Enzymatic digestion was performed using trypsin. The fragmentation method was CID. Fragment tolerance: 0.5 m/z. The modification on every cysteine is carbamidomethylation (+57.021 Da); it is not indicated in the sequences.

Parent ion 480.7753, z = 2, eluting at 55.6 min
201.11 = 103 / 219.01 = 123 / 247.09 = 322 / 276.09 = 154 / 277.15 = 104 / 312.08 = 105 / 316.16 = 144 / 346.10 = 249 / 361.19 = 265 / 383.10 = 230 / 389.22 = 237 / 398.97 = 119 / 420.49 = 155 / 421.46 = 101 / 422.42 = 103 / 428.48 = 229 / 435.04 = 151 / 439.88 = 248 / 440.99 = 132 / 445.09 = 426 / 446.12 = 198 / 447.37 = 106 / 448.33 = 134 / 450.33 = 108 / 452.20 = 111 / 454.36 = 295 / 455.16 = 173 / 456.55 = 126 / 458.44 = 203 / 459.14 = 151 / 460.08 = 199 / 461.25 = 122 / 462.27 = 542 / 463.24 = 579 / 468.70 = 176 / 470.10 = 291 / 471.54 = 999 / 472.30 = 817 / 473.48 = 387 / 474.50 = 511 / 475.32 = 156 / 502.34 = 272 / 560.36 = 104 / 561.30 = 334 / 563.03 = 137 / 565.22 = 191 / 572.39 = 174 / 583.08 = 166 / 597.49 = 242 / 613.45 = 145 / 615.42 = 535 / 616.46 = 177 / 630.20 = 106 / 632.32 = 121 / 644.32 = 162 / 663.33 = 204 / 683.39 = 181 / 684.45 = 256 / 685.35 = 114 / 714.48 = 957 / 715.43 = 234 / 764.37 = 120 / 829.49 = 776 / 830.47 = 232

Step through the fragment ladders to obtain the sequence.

The neutral mass calculated from the precursor m/z 480.7753 and charge 2+ is 959.536 Da.

y series, read from the C-terminus, beginning at water plus a proton (19.018):
y2 276.09: +257.07 = a gap that may be A + W, or C(+57.02) + P, or E + K/Q, or R + T (this step gives no order)
y3 389.22: +113.13 = L/I
y4 502.34: +113.12 = L/I
y5 615.42: +113.08 = L/I
y6 714.48: +99.06 = V
y7 829.49: +115.01 = D
Difference between MH+ and the last y ion: 131.05 = M

b-ion series, N-terminus onward, starting at 1.007 (a proton):
b2 247.09: +246.08 = a gap that may be D + M, or F + V, or M(+15.99) + V (this step gives no order)
b3 346.10: +99.01 = V
b4 459.14: +113.04 = L/I
b5 572.39: +113.25 = L/I
Remaining mass between the last b ion and MH+ - H2O: 370.14 = a stretch of undetermined residues

So far the sequence reads MDVLLL[257.07], with masses in place of the unread parts. Any L could be I.

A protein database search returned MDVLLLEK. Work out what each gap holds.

- EK: calculated 257.138, observed 257.07
Calculated mass 959.536 Da; observed 959.536 Da.

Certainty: 99%
Annotation: 219.01 a2 | 247.09 b2 | 276.09 y2 | 346.10 b3 | 389.22 y3 | 459.14 b4 | 471.54 p-H2O++ | 502.34 y4 | 572.39 b5 | 615.42 y5 | 616.46 y5 isotope | 714.48 y6 | 715.43 y6 isotope | 829.49 y7 | 830.47 y7 isotope